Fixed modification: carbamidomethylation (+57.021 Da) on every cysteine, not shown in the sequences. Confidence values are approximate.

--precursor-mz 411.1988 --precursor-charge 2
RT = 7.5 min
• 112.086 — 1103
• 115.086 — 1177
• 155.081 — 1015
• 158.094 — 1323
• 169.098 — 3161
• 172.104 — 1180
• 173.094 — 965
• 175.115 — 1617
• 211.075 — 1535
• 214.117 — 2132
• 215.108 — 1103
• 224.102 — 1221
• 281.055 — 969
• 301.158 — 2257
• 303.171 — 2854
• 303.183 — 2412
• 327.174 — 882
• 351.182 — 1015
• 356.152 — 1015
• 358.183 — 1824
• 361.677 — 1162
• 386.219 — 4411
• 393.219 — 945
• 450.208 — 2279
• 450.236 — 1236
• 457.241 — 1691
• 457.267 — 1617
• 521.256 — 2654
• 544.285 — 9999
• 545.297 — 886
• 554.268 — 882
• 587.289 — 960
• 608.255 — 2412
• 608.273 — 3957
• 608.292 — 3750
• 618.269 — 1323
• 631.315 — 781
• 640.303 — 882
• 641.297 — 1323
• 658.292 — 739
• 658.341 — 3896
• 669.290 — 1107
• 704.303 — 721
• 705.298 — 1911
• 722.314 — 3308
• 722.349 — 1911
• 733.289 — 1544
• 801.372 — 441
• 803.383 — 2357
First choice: VNSAM[Oxidation]AGR
Certainty: 99%
Modifications: oxidation on M5 | Explained intensity: 42% | Bond coverage: 6 of 7 | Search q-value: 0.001 | Residues whose order the peaks leave open: A6-G7
Peak annotations:
112.086	imm. R-NH3
158.094	y1-NH3
175.115	y1
214.117	b2
215.108	y2-NH3
301.158	b3
303.183	y3
361.677	y7++
450.208	y4
521.256	y5
544.285	y6-CH4SO
545.297	y6-CH4SO isotope
608.273	y6
704.303	y7-H2O
705.298	y7-NH3
722.314	y7

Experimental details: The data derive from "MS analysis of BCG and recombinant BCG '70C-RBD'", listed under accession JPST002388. Sample conditions: organism: Mycobacterium bovis BCG; medium: Sauton medium; extract: SDS-PAGE gel band, in-gel trypsin digest. Digestion: trypsin. Data acquired on TripleTOF 5600.